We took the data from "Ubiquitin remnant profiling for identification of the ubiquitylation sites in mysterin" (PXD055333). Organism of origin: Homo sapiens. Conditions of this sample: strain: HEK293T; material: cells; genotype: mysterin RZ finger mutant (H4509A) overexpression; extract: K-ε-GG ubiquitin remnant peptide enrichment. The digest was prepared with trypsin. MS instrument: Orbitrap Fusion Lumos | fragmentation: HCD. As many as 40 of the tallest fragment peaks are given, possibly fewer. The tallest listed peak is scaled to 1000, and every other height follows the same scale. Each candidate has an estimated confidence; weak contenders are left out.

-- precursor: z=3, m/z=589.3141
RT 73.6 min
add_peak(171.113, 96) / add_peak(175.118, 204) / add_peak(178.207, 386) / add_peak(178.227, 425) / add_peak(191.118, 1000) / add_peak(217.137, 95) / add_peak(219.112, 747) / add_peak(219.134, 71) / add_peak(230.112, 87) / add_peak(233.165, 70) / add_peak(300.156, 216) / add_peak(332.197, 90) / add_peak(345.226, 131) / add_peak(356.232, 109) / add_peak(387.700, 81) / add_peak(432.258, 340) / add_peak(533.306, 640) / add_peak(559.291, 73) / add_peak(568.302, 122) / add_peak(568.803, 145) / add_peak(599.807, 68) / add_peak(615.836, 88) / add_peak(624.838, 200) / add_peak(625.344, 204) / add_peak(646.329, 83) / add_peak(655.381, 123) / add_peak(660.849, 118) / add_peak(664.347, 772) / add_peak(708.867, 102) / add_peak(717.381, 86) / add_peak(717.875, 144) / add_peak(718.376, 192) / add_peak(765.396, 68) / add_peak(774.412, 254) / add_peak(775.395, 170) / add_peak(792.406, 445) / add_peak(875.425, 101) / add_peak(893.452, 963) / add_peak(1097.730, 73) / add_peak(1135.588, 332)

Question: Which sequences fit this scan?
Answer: AFLGELK[GG]TQMTSAVR
Chance of being right: 0.99

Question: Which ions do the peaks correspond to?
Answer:
171.113	int(LG)
175.118	y1
191.118	a2
219.112	b2
230.112	int(TQ)
300.156	int(LGE)
332.197	b3
345.226	y3
356.232	int(LK[GG])
387.700	y7-H2O++
432.258	y4
533.306	y5
559.291	y9-H2O++
568.302	y9++
568.803	y9++ iso1
615.836	y10-H2O++
624.838	y10++
625.344	y10++ iso1
646.329	y6-H2O
664.347	y6
708.867	y12-H2O++
717.875	y12++
718.376	y12++ iso1
774.412	y13++
792.406	y7
893.452	y8
1135.588	y9

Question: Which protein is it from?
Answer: DNA-dependent protein kinase catalytic subunit (PRKDC, P78527), residues 199 to 213.

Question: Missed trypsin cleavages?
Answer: No, none.